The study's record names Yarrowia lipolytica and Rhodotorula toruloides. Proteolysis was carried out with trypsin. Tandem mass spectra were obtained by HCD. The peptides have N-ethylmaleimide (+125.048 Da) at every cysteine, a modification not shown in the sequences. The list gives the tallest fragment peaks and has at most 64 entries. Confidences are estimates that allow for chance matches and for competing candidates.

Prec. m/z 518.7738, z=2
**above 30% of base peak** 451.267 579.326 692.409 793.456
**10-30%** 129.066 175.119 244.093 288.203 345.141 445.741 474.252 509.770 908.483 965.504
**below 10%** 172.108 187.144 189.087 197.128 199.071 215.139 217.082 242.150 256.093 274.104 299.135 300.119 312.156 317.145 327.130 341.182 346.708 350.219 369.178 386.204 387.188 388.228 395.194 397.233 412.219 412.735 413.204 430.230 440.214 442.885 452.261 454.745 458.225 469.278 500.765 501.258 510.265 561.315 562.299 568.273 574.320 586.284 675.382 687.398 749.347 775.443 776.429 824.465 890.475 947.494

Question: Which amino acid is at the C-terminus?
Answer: Arginine, symbol R.

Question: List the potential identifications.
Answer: AGDTLQYLR - 0.99

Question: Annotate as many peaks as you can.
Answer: {"129.066": "b2", "175.119": "y1", "187.144": "TL-CO internal", "189.087": "DT-CO internal", "197.128": "TL-H2O internal", "199.071": "DT-H2O internal", "215.139": "TL internal", "217.082": "DT internal", "242.150": "LQ internal", "244.093": "b3", "256.093": "GDT-H2O internal", "274.104": "GDT internal", "288.203": "y2", "317.145": "a4", "327.130": "b4-H2O", "345.141": "b4", "346.708": "y5^2", "387.188": "GDTL internal", "388.228": "y6-H2O^2", "397.233": "y6^2", "430.230": "a5", "440.214": "b5-H2O", "445.741": "y7-H2O^2", "451.267": "y3", "454.745": "y7^2", "458.225": "b5", "474.252": "y8-H2O^2", "509.770": "parent-H2O^2", "510.265": "parent-NH3^2", "561.315": "y4-H2O", "562.299": "y4-NH3", "568.273": "b6-H2O", "579.326": "y4", "586.284": "b6", "675.382": "y5-NH3", "692.409": "y5", "749.347": "b7", "775.443": "y6-H2O", "776.429": "y6-NH3", "793.456": "y6", "890.475": "y7-H2O", "908.483": "y7", "947.494": "y8-H2O", "965.504": "y8"}

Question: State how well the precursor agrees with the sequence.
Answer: theoretical_mz=518.7747; error=-1.8 ppm.